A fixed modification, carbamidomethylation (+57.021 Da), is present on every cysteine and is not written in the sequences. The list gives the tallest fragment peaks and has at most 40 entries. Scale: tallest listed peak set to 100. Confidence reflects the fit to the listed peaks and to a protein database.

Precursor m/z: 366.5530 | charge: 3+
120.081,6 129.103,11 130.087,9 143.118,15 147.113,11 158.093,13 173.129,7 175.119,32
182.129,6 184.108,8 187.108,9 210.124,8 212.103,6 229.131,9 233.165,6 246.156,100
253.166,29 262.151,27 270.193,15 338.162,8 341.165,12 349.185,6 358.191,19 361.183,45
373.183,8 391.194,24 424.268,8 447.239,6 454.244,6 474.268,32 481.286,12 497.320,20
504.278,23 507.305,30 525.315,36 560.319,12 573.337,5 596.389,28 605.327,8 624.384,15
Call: LRPGTVLDAR
Match confidence: 99%
Not ruled out: none
Theoretical neutral mass: 1096.6353 Da
Matched intensity: 60%
Termini: one end was not made by the enzyme
Stretches of unproven order: L1-R2, P3-G4
Explained peaks:
246.156 y2
361.183 y3
525.315 b5
474.268 y4
175.119 y1
507.305 b5-H2O
253.166 b2-NH3
596.389 a6
497.320 a5
624.384 b6
270.193 b2
158.093 y1-NH3
229.131 y2-NH3
424.268 b4
573.337 y5

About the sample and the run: Sample source (organism): Moorella thermoacetica ATCC 39073. The sample: strain: ATCC 39073. The peptides result from digestion with trypsin. Instrument: Orbitrap Fusion Lumos, HCD.